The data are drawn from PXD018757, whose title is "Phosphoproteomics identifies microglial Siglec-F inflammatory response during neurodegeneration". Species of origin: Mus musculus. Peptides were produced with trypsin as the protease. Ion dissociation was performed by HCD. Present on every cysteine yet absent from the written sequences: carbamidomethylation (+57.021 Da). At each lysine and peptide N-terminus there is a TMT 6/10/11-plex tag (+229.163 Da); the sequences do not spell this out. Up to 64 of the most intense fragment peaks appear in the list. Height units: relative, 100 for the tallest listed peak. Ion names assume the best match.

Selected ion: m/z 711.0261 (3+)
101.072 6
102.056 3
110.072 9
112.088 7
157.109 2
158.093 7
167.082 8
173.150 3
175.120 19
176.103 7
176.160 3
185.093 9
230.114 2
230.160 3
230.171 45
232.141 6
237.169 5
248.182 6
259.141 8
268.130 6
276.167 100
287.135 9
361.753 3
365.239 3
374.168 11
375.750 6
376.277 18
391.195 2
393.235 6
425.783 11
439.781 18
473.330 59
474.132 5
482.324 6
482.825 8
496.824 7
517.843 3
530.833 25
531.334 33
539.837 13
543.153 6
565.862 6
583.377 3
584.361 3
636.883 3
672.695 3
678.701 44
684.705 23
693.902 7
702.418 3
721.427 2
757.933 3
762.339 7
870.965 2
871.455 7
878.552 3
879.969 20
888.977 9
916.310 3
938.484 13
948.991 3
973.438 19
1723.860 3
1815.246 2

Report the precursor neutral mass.
2130.056 Da = 3 × (m/z − 1.00728).

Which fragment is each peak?
175.120 y1 +R
276.167 y2 +T
391.195 y3 +D
762.339 y7
973.438 y9 +PN
393.235 b1 +Y
375.750 b2++ +K
878.552 b3 +Q
439.781 b3++
157.109 y1-H2O
158.093 y1-NH3
259.141 y2-NH3
374.168 y3-NH3
530.833 b5-H3PO4++
1723.860 b11-NH3
365.239 a1
101.072 Q immonium
102.056 E immonium
112.088 R-NH3 immonium
230.171 cleaved tag

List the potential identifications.
YKQLS[Phospho]PNGGQEDTR
How sure: 0.99